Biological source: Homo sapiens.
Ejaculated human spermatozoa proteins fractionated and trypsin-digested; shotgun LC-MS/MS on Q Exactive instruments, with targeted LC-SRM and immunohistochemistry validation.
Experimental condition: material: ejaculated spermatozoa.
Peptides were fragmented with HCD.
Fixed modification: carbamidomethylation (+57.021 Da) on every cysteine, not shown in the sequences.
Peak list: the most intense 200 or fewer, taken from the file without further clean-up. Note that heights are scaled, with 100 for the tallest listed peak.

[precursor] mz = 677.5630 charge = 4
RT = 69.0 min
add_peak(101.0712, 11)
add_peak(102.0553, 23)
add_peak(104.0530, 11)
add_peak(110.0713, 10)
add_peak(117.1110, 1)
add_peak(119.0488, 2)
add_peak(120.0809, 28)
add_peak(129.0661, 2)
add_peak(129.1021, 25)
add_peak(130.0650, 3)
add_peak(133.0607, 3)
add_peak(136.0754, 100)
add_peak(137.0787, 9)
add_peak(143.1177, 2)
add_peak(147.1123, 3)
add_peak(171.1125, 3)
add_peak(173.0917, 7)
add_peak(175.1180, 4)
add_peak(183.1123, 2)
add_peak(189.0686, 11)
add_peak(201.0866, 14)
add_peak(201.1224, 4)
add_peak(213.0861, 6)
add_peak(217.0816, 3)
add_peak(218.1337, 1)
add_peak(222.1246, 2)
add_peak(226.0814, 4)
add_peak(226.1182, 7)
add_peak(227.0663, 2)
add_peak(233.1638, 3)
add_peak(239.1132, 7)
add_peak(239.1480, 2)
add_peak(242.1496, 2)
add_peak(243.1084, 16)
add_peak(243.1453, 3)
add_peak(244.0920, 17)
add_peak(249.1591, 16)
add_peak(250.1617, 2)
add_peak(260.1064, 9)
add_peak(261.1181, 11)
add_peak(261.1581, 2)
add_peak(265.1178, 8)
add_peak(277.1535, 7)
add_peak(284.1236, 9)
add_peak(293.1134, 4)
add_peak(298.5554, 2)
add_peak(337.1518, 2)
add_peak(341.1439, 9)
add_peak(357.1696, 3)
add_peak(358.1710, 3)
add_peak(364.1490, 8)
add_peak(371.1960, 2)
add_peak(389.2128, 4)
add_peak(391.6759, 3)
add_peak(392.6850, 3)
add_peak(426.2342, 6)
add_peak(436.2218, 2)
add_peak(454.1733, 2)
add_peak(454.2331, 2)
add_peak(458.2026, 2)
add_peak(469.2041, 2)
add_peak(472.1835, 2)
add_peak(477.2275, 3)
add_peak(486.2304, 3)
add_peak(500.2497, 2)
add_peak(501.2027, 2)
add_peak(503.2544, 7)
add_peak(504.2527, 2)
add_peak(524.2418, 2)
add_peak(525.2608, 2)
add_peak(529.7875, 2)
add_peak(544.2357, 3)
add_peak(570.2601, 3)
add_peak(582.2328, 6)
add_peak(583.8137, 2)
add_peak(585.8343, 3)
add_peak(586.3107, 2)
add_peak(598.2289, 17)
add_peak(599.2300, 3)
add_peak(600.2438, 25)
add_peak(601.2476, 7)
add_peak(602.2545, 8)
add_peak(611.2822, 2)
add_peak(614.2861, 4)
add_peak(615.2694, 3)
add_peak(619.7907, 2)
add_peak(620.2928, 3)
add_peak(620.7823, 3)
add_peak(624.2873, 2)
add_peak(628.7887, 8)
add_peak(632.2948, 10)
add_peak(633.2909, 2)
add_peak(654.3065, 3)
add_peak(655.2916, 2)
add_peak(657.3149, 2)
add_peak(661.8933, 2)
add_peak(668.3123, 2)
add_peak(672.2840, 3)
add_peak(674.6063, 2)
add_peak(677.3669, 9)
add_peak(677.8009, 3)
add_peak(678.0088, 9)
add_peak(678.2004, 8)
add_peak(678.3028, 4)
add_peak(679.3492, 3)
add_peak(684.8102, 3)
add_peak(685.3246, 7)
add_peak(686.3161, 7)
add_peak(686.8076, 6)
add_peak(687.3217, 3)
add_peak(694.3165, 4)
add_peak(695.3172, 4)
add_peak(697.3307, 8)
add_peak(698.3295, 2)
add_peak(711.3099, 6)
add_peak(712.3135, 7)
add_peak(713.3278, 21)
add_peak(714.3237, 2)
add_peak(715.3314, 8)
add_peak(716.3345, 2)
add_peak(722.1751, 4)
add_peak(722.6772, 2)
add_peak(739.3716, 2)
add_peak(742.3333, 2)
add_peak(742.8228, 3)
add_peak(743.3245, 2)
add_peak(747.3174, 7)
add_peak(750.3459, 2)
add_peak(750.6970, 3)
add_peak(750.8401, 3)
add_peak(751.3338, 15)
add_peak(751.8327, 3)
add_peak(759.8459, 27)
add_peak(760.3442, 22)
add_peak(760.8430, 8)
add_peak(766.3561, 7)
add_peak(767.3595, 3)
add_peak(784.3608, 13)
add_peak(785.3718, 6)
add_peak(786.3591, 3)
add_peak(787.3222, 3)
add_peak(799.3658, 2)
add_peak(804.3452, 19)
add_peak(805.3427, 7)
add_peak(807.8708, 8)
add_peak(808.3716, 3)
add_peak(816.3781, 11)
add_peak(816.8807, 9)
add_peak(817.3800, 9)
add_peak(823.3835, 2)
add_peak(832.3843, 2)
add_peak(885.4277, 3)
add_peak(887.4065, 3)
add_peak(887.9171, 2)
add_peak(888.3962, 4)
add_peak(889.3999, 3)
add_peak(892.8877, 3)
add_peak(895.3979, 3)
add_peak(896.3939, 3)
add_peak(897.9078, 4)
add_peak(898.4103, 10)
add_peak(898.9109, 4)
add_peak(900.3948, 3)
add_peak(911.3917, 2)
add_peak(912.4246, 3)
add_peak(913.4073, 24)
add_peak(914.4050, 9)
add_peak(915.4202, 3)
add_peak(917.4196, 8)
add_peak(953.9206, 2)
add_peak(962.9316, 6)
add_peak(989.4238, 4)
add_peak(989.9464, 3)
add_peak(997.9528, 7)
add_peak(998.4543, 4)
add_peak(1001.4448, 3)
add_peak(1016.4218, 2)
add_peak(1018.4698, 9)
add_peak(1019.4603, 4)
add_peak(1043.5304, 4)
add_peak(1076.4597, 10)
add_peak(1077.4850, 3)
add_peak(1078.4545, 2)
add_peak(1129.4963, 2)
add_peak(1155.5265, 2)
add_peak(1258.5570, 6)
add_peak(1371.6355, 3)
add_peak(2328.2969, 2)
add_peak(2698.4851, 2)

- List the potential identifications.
  MGAPDAGLAEYLFDTHTLGN(+0.98)ENKQN [confident, 99%]

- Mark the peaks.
  immonium Q = 101.07, immonium E = 102.06, immonium M = 104.05, immonium H = 110.07, immonium F = 120.08, int GA = 129.07, y1+ = 133.06, immonium Y = 136.08, immonium Y isotope = 137.08, int GL-CO = 143.12, int GL = 171.11, int AE-CO = 173.09, b2+ = 189.07, int AE = 201.09, int PD = 213.09, int DT = 217.08, int GAP = 226.12, int LF-CO = 233.16, int TH = 239.11, int AGL = 242.15, y2-H2O+ = 243.11, int NK = 243.15, y2-NH3+ = 244.09, int YL-CO = 249.16, int YL-CO isotope = 250.16, b3+ = 260.11, y2+ = 261.12, int LF = 261.16, int EY-CO = 265.12, int YL = 277.15, int APD = 284.12, int EY = 293.11, int GAPD = 341.14, int AEY = 364.15, y3+ = 389.21, b5-H2O+ = 454.17, b5+ = 472.18, y4-NH3+ = 486.23, y4+ = 503.25, int PDAGLA = 525.26, b7-H2O+ = 582.23, b7+ = 600.24, b7+ isotope = 601.25, y5-H2O+ = 614.29, y5-NH3+ = 615.27, y11-H2O++ = 619.79, y11-NH3++ = 620.29, y11++ = 628.79, y5+ = 632.29, y12++ = 686.32, b8-H2O+ = 695.32, b8+ = 713.33, y6+ = 747.32, y13-H2O++ = 750.84, y13-NH3++ = 751.33, y13-NH3++ isotope = 751.83, y13++ = 759.85, y13++ isotope = 760.34, y13++ 2nd isotope = 760.84, b9-H2O+ = 766.36, b9-H2O+ isotope = 767.36, b9+ = 784.36, y7-NH3+ = 787.32, y7+ = 804.35, y7+ isotope = 805.34, y14-NH3++ = 807.87, y14-NH3++ isotope = 808.37, y14++ = 816.38, y14++ isotope = 816.88, y14++ 2nd isotope = 817.38, b10-H2O+ = 895.40, y15++ = 897.91, y8-NH3+ = 900.39, b10+ = 913.41, b10+ isotope = 914.41, y8+ = 917.42, y16-NH3++ = 953.92, y17-NH3++ = 989.42, y17++ = 997.95, y17++ isotope = 998.45, y9-NH3+ = 1001.44, y9+ = 1018.47, b11+ = 1076.46, y10+ = 1155.53, y12+ = 1371.64